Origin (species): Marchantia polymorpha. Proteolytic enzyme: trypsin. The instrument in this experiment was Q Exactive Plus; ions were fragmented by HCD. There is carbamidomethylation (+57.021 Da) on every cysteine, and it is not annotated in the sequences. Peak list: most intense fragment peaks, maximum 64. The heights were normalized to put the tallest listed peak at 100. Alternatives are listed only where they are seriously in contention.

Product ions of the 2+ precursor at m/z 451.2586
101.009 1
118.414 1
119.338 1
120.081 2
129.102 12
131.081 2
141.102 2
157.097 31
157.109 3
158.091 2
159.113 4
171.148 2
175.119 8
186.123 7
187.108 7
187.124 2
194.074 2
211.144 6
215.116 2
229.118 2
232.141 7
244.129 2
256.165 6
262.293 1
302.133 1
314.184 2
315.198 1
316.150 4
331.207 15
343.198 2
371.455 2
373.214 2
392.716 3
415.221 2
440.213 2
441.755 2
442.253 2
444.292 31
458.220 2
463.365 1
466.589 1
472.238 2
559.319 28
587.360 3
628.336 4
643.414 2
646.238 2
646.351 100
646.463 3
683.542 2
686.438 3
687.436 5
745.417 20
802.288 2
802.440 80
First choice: VGVSDIVGR, probability 99%
Modifications: none; Formula: C38H68N12O13; Explained intensity: 86%; Backbone bonds with an ion: 8 of 8; Precursor neutral mass: 900.503 Da; Order not fixed by the main ion series: none
Peak labels: a2 129.102, b2 157.097, y1-H2O 157.109, y1-NH3 158.091, internal VS-CO 159.113, y1 175.119, internal VS 187.108, y2-NH3 215.116, internal DI 229.118, y2 232.141, internal GVS 244.129, b3 256.165, internal VSD 302.133, y3-NH3 314.184, internal SDI 316.150, y3 331.207, b4 343.198, y7++ 373.214, y8-H2O++ 392.716, b5-H2O 440.213, prec-H2O++ 442.253, y4 444.292, b5 458.220, y5 559.319, y6-H2O 628.336, y6 646.351, y7 745.417, y8 802.440